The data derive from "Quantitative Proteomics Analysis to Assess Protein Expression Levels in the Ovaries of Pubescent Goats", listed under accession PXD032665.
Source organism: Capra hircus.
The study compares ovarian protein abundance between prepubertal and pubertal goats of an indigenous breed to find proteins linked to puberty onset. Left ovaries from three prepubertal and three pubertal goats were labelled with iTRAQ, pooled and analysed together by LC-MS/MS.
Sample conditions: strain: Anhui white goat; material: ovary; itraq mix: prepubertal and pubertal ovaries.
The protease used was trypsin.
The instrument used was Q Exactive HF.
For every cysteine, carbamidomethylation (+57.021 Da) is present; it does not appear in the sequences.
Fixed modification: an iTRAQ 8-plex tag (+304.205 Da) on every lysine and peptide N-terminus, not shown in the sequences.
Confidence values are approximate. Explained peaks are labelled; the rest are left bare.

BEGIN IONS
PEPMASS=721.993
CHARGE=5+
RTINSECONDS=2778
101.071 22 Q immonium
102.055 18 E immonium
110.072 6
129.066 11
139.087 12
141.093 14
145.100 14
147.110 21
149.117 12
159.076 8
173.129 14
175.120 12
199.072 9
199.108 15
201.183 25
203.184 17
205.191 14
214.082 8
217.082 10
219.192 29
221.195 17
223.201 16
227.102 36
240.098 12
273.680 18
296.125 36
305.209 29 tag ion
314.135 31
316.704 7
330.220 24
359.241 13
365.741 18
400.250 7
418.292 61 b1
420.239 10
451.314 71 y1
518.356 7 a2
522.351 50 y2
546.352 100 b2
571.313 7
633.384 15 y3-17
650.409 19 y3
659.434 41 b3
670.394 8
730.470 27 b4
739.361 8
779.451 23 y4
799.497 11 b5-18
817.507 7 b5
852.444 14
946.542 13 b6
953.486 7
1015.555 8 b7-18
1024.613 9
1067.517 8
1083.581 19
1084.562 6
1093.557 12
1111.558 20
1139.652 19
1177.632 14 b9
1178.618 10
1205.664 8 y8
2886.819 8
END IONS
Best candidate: IQIASESSGIPERPCVLTGTPESIEQAK
Certainty: 0.90
Mods: only the fixed ones | Calculated mass: 3604.9232 Da | Share of listed intensity explained: 45% | Bonds covered: 12 of 27 | Stretches of unproven order: S7-G9, I10-T20, P21-I24